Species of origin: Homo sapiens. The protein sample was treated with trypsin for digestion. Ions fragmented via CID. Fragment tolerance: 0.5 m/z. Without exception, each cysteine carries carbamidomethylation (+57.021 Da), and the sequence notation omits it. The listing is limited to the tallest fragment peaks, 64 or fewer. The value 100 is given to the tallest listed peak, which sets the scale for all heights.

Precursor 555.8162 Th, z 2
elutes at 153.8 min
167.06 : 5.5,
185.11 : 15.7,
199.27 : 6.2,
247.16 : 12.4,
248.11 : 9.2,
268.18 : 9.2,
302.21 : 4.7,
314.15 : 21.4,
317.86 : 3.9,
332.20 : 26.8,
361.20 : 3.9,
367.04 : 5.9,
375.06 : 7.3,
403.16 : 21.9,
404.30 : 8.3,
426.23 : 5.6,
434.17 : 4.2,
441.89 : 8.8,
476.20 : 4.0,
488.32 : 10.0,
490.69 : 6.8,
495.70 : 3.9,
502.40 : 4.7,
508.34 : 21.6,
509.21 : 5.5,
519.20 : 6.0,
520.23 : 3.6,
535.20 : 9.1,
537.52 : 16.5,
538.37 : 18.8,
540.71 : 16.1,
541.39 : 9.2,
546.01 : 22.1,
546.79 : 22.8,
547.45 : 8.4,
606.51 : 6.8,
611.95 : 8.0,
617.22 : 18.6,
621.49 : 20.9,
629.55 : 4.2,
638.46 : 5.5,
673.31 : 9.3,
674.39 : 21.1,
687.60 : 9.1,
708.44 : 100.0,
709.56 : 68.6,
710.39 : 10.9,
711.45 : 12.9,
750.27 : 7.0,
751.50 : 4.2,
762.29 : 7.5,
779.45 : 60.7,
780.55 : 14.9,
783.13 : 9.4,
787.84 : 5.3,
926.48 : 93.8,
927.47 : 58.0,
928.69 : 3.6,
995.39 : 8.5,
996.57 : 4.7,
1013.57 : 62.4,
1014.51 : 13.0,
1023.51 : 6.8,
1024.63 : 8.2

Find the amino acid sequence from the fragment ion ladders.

Neutral precursor mass: 1109.618 Da, from m/z 555.8162 at charge 2+.

y ions: C-terminus first, starting mass water plus a proton (19.018):
y ion 361.20: +342.18 = a gap consistent with R + W
y ion 508.34: +147.14 = F
y ion 621.49: +113.15 = L/I
y ion 708.44: +86.95 = S
y ion 779.45: +71.01 = A
y ion 926.48: +147.03 = F
y ion 1013.57: +87.09 = S
Subtract the last y ion from the whole peptide (MH+): 97.06 = P

b series read N-terminus first; origin at a proton (1.007):
b2 185.11: +184.10 = a gap consistent with A + L/I, or P + S
b3 332.20: +147.09 = F
b4 403.16: +70.96 = A
b ion 750.27: +347.11 = a stretch that the mass alone does not identify
What remains between the final b ion and the whole peptide (MH+, less water)? 342.34 = a gap consistent with R + W

So far the sequence reads PSFASLF[342.18 Da], with masses in place of the unread parts. L is written for L/I.

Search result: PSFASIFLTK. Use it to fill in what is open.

LTK weighs 342.227, for the gap of 342.18.
The peptide's calculated mass is 1109.612 Da.

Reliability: 99%
Matched peaks: b2-H2O 167.06, b2 185.11, b3-H2O 314.15, b3 332.20, y3 361.20, b4 403.16, b4 13C 404.30, y4 508.34, y4 13C 509.21, precursor-H2O²⁺ 546.79, y5 621.49, y6 708.44, b7 750.27, y7 779.45, y7 13C 780.55, y8 926.48, y8 13C 927.47, y9 1013.57, y9 13C 1014.51